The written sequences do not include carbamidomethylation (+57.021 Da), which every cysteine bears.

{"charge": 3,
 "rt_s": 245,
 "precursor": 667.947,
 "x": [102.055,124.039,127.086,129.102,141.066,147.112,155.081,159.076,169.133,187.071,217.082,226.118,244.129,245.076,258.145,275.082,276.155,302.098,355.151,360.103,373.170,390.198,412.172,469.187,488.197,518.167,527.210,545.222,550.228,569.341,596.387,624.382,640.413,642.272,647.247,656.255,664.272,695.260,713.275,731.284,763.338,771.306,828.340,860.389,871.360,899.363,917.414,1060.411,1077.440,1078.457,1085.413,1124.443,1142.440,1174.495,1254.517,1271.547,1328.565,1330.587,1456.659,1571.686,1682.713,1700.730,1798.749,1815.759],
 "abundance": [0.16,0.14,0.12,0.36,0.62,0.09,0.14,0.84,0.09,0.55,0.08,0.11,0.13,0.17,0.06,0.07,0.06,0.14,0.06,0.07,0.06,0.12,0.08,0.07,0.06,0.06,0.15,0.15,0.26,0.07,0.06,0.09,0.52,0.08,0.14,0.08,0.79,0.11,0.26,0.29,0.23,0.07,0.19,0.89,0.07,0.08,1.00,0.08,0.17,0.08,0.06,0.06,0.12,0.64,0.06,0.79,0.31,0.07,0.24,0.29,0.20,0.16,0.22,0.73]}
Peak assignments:
y1 +K 147.112
y2 +E 276.155
y3 +N 390.198
y4 +C 550.228
y5 +N 664.272
y6 +V 763.338
y7 +P 860.389
y8 +G 917.414
y9 +C 1077.440
y10 +P 1174.495
y11 +P 1271.547
y12 +G 1328.565
y13 +K 1456.659
y14 +D 1571.686
y15 +E 1700.730
y16 +D 1815.759
b2 +GE 187.071
b3 +D 302.098
b7 731.284
b8 +P 828.340
b10 +PC 1085.413
b11 +G 1142.440
y1-H2O 129.102
y2-H2O 258.145
y3-NH3 373.170
y5-NH3 647.247
y9-NH3 1060.411
y11-NH3 1254.517
y15-H2O 1682.713
y16-NH3 1798.749
b6-H2O 656.255
b7-H2O 713.275
a2 159.076
int(GP-CO) 127.086
int(GP) 155.081
int(ED-CO) 217.082
int(DK) 244.129
int(ED) 245.076
int(NC) 275.082
int(DED) 360.103
int(DEDK) 488.197
int(NCNE) 518.167
imm. E 102.055
Proposed sequence: GEDEDKGPPCGPVNCNEK
Assignment confidence: 0.99
Modified residues: only the fixed ones | Molecular formula: C79H124N24O33S2 | Calculated mass: 2000.8204 Da | Backbone bonds with an ion: 16 of 17 | Observed mass: 2000.819 Da

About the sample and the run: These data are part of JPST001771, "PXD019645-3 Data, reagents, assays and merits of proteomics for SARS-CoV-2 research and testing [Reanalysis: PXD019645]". Sample details: material: cells. For digestion, trypsin was used. Which instrument? Orbitrap Fusion Lumos.